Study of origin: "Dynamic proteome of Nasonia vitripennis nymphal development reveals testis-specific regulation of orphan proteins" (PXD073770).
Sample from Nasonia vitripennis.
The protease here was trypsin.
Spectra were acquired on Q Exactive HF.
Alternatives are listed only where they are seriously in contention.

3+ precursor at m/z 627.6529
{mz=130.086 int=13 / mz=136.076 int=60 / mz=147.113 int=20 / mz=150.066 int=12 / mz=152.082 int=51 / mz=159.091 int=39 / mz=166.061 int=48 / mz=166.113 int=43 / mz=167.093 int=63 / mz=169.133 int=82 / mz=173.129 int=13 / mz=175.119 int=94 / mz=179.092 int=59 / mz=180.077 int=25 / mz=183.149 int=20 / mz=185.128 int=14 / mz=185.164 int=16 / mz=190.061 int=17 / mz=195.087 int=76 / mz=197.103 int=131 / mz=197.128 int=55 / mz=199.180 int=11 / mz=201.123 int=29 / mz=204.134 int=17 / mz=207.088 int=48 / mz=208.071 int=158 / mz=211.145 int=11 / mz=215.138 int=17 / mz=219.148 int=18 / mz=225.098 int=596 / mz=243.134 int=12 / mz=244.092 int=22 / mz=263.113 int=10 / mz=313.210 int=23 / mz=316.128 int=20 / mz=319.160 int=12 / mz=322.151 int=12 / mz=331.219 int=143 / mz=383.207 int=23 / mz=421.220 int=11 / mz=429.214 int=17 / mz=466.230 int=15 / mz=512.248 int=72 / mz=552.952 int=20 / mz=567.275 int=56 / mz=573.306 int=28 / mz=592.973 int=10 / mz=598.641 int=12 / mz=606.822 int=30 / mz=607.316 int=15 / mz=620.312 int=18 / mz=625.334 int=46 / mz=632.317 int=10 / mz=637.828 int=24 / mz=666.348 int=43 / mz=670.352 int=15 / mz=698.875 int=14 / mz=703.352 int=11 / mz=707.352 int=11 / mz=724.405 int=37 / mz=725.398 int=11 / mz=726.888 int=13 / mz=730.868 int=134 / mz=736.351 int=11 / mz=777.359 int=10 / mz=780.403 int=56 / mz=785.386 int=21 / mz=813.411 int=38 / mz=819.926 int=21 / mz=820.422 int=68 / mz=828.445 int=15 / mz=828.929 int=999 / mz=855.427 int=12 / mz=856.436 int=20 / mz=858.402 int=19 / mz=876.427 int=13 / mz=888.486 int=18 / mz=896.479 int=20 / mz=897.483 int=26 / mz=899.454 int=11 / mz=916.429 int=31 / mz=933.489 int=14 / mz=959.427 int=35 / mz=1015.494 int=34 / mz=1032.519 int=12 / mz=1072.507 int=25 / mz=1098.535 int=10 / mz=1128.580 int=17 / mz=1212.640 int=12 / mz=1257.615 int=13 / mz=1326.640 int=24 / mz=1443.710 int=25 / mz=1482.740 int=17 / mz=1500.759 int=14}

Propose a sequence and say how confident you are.
#1 SHPVWEIVMNELDRR, probability 99%

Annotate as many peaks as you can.
- imm(W), 159.091
- y2^2+, 166.113
- PV-CO internal, 169.133
- y1, 175.119
- a2, 197.103
- PV internal, 197.128
- b2-H2O, 207.088
- EI-CO internal, 215.138
- b2, 225.098
- EI internal, 243.134
- NE internal, 244.092
- y2-H2O, 313.210
- WE internal, 316.128
- b3, 322.151
- y2, 331.219
- PVW internal, 383.207
- b4, 421.220
- WEI internal, 429.214
- PVWE internal, 512.248
- y13^3+, 552.952
- y9^2+, 573.306
- y14^3+, 598.641
- PVWEI internal, 625.334
- y10^2+, 637.828
- PVWEIV internal, 724.405
- y11^2+, 730.868
- y12^2+, 780.403
- y6-NH3, 785.386
- y13-H2O^2+, 819.926
- y13-NH3^2+, 820.422
- y13^2+, 828.929
- y7-NH3, 916.429
- y8-NH3, 1015.494
- y8, 1032.519
- y9-NH3, 1128.580
- y10-NH3, 1257.615
- y11-NH3, 1443.710